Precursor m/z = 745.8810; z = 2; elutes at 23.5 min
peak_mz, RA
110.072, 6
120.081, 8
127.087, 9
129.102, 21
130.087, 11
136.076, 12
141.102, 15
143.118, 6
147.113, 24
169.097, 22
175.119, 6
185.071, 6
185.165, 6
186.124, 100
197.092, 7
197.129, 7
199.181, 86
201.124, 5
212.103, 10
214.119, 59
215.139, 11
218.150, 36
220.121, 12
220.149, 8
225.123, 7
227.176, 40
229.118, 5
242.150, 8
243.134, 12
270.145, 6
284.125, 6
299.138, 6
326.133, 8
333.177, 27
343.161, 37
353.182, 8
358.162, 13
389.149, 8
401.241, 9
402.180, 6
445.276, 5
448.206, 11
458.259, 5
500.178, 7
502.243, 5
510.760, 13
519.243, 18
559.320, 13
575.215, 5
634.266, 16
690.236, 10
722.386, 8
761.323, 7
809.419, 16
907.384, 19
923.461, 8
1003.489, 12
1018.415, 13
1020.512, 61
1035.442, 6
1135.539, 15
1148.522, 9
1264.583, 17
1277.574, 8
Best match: ILEDPNSYNNALK (near certain)
Precursor mass error: +4.1 ppm
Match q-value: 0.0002
From protein: Erythrocyte membrane-associated antigen (PF3D7_0703500, Q8IC35)
Position in protein: 362-374
Organism: Plasmodium falciparum
Observed mass: 1489.747 Da
Explained peaks: a2 199.181; y9 1020.512; b2 227.176; y1 147.113; y1-H2O 129.102; y11 1264.583; y7 809.419; y10 1135.539; int LED 358.162; y9++ 510.760; y5 559.320; immonium Y 136.076; y9-NH3 1003.489; y1-NH3 130.087; y8 923.461; y6-NH3++ 353.182; y6 722.386; int PNS 299.138; y9-NH3++ 502.243; y4 445.276

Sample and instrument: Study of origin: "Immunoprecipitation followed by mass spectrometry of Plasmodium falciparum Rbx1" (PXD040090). The sample material stems from Plasmodium falciparum 3D7. Conditions of this sample: genotype: episomal PfRbx1-myc expression; treatment: Myc-Trap immunoprecipitation; extract: anti-Myc immunoprecipitate eluate. The digestion used trypsin. Data were collected with HCD fragmentation on Q Exactive HF.